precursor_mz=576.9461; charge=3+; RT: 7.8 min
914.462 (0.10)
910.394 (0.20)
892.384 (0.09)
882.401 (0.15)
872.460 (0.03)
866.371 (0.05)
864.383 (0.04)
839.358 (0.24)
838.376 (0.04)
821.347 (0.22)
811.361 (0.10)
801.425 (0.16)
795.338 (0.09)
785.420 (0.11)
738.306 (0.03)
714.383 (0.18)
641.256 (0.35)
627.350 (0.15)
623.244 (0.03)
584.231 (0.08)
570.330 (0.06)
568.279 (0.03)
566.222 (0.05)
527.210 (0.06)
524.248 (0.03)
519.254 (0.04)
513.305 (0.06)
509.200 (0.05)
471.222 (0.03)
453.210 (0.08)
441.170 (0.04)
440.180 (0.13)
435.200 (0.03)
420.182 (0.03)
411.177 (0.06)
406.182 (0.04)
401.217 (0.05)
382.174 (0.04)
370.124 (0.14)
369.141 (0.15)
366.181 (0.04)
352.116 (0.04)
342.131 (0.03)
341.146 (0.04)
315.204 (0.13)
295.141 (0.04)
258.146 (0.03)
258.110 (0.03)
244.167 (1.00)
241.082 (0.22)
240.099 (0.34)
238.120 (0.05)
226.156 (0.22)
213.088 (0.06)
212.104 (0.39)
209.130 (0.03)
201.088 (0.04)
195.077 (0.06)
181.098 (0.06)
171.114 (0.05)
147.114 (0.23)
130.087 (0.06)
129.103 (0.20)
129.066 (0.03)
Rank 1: QEEASGGPTAPK(cam)AESGR [less likely, 35%]
Neutral mass: 1727.816 Da
Matched peaks:
212.104,int. GGP
240.099,b2-H2O
241.082,b2-NH3
258.110,b2
369.141,b3-H2O
370.124,b3-NH3
401.217,y7++
440.180,b4-H2O
519.254,y5
527.210,b5-H2O
584.231,b6-H2O
641.256,b7-H2O
738.306,b8-H2O
801.425,y7
839.358,b9-H2O
872.460,y8
910.394,b10-H2O

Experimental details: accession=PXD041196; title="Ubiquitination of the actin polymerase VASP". The biological material was derived from Homo sapiens. Myc-VASP immunoprecipitated from HEK293 cells, SDS-PAGE band excised, reduced, alkylated, in-gel digested with ArgC or trypsin, C18 desalted; Easy nLC 1200 with PepMap C18, 45 min gradient, Q Exactive HF DDA top15 HCD. Conditions of this sample: strain: HEK293; material: immunoprecipitated Myc-VASP gel band; genotype: overexpression of Myc-tagged human VASP; treatment: MG-132; dose: 10 µM; time: 1 h; extract: Myc immunoprecipitation. Proteolytic enzyme: trypsin. The spectra come from Q Exactive HF, and fragmentation was by HCD.